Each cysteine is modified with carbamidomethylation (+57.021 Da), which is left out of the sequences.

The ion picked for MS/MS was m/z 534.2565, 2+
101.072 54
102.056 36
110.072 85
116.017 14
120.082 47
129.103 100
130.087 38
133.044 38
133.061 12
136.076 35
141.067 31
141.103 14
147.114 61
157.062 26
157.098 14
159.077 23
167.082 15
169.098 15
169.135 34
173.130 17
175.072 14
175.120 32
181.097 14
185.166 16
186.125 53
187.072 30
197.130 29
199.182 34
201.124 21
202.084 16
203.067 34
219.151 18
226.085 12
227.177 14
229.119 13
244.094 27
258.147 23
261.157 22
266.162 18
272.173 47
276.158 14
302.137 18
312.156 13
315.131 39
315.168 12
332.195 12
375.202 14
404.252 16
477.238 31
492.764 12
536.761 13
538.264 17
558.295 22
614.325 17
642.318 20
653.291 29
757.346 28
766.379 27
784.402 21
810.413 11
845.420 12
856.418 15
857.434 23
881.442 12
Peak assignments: y1 (147.114), y2 (261.157), y3 (375.202), y4 (538.264), y5 (653.291), y6 (766.379), b2 (203.067), b3 (302.137), y1-H2O (129.103), y1-NH3 (130.087), a2 (175.072), Y immonium (136.076)
Peptide call: SDVIDYNNK (99%)
Modified residues: none
Elemental formula: C45H70N12O18
Cleavages seen: 7 of 8
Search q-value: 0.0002
From protein: Alpha-MPP (MAS2, A0A1D8PN84)
Position in protein: 208-216
Taxon: Candida albicans
Neutral mass: 1066.498 Da

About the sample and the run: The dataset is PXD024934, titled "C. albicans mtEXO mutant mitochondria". Sample source (organism): Candida albicans. Sample details: material: isolated mitochondria; extract: FASP trypsin digest. Cleaved with trypsin. The instrument in this experiment was LTQ Orbitrap Elite; ions were fragmented by HCD.